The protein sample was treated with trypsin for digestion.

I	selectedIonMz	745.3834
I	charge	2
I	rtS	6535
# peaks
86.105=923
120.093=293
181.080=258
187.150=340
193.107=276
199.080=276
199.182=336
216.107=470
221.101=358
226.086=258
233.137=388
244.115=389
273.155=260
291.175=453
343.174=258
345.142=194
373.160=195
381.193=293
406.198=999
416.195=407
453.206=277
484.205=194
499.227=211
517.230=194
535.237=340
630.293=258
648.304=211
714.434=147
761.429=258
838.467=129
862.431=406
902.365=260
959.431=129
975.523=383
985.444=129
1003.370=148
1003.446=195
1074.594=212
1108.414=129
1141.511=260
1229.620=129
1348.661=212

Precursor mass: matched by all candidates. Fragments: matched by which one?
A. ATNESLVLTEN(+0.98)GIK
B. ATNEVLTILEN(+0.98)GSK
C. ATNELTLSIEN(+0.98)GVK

Which one? B, ATNEVLTILEN(+0.98)GSK. Totals of matched b and y ions: 1 for A, 9 for B and 2 for C.

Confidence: 99%
Identified fragments: y3-H2O (273.155); y3 (291.175); TNE internal (345.142); y7²⁺ (381.193); y4 (406.198); y5-H2O (517.230); y5 (535.237); y6-H2O (630.293); y6 (648.304); y7 (761.429); y8 (862.431); y9 (975.523); y10 (1074.594)